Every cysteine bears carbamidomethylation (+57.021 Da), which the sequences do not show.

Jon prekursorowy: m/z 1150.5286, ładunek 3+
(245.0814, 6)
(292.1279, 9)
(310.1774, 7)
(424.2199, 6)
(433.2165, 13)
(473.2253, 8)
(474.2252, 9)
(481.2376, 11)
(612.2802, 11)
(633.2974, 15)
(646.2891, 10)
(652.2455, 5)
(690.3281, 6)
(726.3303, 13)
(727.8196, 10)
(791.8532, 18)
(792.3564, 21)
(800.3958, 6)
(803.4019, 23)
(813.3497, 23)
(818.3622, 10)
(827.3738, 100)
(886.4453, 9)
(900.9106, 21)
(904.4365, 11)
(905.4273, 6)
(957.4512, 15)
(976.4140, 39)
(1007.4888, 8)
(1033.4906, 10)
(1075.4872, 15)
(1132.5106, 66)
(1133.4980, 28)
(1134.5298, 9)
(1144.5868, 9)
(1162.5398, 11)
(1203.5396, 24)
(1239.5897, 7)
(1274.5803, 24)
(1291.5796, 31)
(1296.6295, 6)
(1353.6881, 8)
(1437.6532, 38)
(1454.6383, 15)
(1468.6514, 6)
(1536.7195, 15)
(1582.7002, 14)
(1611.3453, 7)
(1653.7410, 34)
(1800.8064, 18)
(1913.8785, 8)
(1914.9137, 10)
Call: [Gln->pyro-Glu]-QHALAEGLTEEEYQAFLVYAAGVYSNMGNYK 0.99
Mods: cyclisation to pyroglutamate on the N-terminus
Monoisotopic mass: 3448.5922 Da
Matched intensity: 85%
Neutral mass: 3448.564 Da
Residues whose order the peaks leave open: Q1-L4, A5-E6, Y30-K31
Ions assigned:
- 292.1279: internal YQ
- 310.1774: y2
- 424.2199: y3
- 433.2165: b4
- 473.2253: internal LTEE
- 481.2376: y4
- 612.2802: y5
- 633.2974: b6
- 646.2891: b12++
- 690.3281: b7
- 726.3303: y6
- 727.8196: b13++
- 791.8532: b14++
- 792.3564: b14++ M+1
- 803.4019: b8
- 813.3497: y7
- 818.3622: b15-H2O++
- 827.3738: b15++
- 886.4453: b9-H2O
- 900.9106: b16++
- 904.4365: b9
- 957.4512: b17++
- 976.4140: y8
- 1033.4906: b10
- 1075.4872: y9
- 1132.5106: y10
- 1162.5398: b11
- 1203.5396: y11
- 1274.5803: y12
- 1291.5796: b12
- 1437.6532: y13
- 1454.6383: b13
- 1536.7195: y14
- 1582.7002: b14
- 1653.7410: b15
- 1800.8064: b16
- 1913.8785: b17

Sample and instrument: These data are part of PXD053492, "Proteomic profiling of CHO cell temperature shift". The sample is from Cricetulus griseus. The study asks how lowering culture temperature changes the proteome of a monoclonal antibody-producing CHO-K1 cell line. Shake-flask cultures were grown at 37 °C, and after 48 h some flasks were shifted to 31 °C while the others stayed at 37 °C. Cells were sampled for label-free LC-MS/MS proteomics. Recorded for this sample: strain: CHO-K1 (monoclonal antibody producing); material: cells; medium: SFM-II; treatment: 37 °C (no shift). Cleavage enzyme: trypsin. Peptides were fragmented with HCD and the spectra were recorded on Orbitrap Eclipse.